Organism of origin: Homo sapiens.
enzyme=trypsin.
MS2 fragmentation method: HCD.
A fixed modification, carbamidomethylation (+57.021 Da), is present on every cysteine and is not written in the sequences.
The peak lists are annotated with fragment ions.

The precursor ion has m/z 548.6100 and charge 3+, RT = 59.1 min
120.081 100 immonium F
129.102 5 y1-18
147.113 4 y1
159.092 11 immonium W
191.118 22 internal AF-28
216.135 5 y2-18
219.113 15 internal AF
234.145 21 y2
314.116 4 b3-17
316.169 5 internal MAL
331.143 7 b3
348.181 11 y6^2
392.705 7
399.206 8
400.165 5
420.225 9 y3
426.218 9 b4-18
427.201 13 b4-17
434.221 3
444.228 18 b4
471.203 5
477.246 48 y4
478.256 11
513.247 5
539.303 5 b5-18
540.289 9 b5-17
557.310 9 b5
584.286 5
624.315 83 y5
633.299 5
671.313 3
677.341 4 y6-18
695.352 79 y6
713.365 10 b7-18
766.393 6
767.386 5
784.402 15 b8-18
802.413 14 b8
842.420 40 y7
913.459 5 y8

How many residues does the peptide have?
A total of 15 residues.

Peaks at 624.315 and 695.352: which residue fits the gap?
The two peaks differ by 71.037; this matches alanine (A), residue mass 71.037.

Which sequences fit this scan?
QMALLSSAFAFGWSK
Confidence in the match: highly likely, 90%